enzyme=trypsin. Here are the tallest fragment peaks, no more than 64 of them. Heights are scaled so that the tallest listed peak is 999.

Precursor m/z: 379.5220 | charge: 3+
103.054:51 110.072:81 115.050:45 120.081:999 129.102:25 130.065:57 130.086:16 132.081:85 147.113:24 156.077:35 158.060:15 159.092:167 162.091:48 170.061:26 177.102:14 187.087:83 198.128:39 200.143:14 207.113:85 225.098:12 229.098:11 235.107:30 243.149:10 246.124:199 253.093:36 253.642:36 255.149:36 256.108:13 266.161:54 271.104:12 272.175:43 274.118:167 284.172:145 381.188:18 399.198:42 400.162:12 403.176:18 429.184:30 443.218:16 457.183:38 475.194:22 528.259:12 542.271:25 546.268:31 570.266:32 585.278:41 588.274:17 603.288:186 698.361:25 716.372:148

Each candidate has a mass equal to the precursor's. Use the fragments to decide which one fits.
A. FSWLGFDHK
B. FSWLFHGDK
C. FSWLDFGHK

The answer is A, FSWLGFDHK. Matched b and y ion counts: 7 for A, 4 for B and 5 for C.

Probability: 0.99
Fragment assignments: 110.07 -> imm(H), 120.08 -> imm(F), 129.10 -> y1-H2O+, 130.09 -> y1-NH3+, 147.11 -> y1+, 159.09 -> imm(W), 207.11 -> a2+, 225.10 -> DH-CO internal, 235.11 -> b2+, 246.12 -> SW-CO internal, 253.09 -> DH internal, 256.11 -> SW-H2O internal, 266.16 -> y2-H2O+, 274.12 -> SW internal, 284.17 -> y2+, 381.19 -> y3-H2O+, 399.20 -> y3+, 400.16 -> FDH internal, 403.18 -> b3-H2O+, 443.22 -> y7-NH3++, 457.18 -> GFDH internal, 528.26 -> y4-H2O+, 546.27 -> y4+, 585.28 -> y5-H2O+, 603.29 -> y5+, 698.36 -> y6-H2O+, 716.37 -> y6+